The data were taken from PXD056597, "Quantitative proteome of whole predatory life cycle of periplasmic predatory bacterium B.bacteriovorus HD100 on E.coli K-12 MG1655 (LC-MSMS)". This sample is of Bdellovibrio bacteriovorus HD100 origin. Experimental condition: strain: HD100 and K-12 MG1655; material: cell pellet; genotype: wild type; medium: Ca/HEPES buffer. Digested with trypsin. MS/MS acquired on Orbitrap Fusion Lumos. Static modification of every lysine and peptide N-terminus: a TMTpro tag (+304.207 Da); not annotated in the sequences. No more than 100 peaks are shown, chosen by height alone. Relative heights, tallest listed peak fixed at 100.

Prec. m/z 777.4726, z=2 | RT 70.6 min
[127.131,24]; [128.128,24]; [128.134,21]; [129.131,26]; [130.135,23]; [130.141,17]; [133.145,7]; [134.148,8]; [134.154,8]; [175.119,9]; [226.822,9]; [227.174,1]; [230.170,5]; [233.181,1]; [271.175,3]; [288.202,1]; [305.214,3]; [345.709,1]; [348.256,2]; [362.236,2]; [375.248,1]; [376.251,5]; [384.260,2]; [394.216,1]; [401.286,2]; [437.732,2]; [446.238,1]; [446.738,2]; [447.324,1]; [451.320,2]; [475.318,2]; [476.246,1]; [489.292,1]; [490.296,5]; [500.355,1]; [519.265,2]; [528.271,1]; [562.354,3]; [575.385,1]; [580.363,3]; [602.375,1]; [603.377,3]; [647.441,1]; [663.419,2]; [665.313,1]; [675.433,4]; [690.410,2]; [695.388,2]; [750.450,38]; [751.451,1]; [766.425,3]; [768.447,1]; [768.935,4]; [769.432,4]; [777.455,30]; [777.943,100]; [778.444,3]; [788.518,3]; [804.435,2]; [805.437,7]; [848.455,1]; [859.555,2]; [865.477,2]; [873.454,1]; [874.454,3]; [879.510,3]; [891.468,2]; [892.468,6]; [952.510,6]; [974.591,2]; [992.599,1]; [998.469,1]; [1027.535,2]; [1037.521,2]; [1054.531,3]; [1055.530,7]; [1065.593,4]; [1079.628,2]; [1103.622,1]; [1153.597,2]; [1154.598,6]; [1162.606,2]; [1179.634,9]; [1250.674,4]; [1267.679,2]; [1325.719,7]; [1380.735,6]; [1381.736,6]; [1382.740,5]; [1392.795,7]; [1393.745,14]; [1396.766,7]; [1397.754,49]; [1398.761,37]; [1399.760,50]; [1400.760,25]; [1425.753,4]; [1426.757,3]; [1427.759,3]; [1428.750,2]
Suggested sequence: GISILADEK
Assignment confidence: fairly high
Modifications: only the fixed ones
Precursor mass error: -1.0 ppm
Matched intensity: 27%
Bonds covered: 8 of 8
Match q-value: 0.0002
Residues the ladder does not order: none
Marked peaks:
* 129.131 = tag reporter
* 127.131 = tag reporter
* 128.128 = tag reporter
* 130.135 = tag reporter
* 128.134 = tag reporter
* 130.141 = tag reporter
* 134.148 = tag reporter
* 134.154 = tag reporter
* 133.145 = tag reporter
* 675.433 = b4
* 766.425 = y4
* 305.214 = cleaved tag
* 562.354 = b3
* 788.518 = b5
* 580.363 = y2
* 879.510 = y5
* 974.591 = b7
* 451.320 = y1
* 362.236 = b1
* 475.318 = b2
* 695.388 = y3
* 1079.628 = y7
* 859.555 = b6
* 447.324 = a2
* 992.599 = y6
* 1103.622 = b8
* 647.441 = a4
Further peaks fit a co-eluting peptide: ANISDSYVLLR, 2+, precursor 777.95. Ions: y1 175.119, y2 288.202, y3 401.286, b2 490.296, y4 500.355, b3 603.377, y5 663.419, b4 690.410, y6 750.450, b5 805.437, y7 865.477, b6 892.468, y8 952.510, b7 1055.530, y9 1065.593, b8 1154.598, y10 1179.634, b9 1267.679